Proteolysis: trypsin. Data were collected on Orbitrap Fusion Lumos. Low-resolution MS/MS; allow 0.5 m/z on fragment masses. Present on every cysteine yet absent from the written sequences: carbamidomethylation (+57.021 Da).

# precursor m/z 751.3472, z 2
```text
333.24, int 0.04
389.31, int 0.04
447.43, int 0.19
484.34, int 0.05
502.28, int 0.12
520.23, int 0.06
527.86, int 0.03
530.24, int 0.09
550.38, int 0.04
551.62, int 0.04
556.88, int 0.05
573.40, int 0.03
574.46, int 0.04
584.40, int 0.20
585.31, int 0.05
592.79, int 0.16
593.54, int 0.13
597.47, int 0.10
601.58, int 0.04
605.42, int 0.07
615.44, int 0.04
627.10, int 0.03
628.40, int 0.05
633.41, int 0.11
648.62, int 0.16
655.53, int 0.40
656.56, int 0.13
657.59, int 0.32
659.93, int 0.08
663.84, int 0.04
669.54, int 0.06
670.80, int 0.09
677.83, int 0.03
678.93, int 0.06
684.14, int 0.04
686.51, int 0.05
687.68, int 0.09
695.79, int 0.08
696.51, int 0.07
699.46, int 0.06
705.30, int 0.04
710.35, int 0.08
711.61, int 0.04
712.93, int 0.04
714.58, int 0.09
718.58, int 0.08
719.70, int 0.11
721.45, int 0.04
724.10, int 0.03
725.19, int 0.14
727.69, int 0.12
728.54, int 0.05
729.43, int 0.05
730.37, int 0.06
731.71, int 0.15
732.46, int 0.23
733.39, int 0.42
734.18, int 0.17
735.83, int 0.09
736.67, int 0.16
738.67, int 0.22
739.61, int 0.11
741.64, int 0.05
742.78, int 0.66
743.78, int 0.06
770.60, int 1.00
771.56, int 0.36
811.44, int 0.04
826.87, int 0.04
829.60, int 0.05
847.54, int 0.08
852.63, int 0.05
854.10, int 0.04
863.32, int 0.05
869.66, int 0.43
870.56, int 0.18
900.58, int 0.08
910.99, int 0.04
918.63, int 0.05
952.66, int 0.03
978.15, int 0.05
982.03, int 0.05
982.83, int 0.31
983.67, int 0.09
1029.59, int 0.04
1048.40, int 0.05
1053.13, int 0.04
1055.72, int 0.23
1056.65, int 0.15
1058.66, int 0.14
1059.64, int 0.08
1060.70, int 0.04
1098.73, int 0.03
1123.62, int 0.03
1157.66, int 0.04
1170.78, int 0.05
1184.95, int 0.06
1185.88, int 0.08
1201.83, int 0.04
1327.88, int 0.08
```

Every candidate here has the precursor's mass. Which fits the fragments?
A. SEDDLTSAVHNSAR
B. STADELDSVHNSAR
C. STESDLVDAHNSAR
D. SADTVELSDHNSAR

C, which is STESDLVDAHNSAR.

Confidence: firm
Assignments: y7 = 770.60, precursor-H2O²⁺ = 742.78, y8 = 869.66, y6 = 655.53, y7 iso1 = 771.56, y12²⁺ = 657.59, y9 = 982.83, b10 = 1055.72, b7 = 732.46, y5 = 584.40, y4 = 447.43, y8 iso1 = 870.56, y12-H2O²⁺ = 648.62, b10 iso1 = 1056.65, y6 iso1 = 656.56, b5-H2O = 502.28, b6 = 633.41, b7-H2O = 714.58, y9 iso1 = 983.67, b13 = 1327.88, b8 = 847.54, b9-H2O = 900.58, a6 = 605.42, b9 = 918.63, b8-H2O = 829.60, y8-NH3 = 852.63, y5 iso1 = 585.31, y3 = 333.24, b6-H2O = 615.44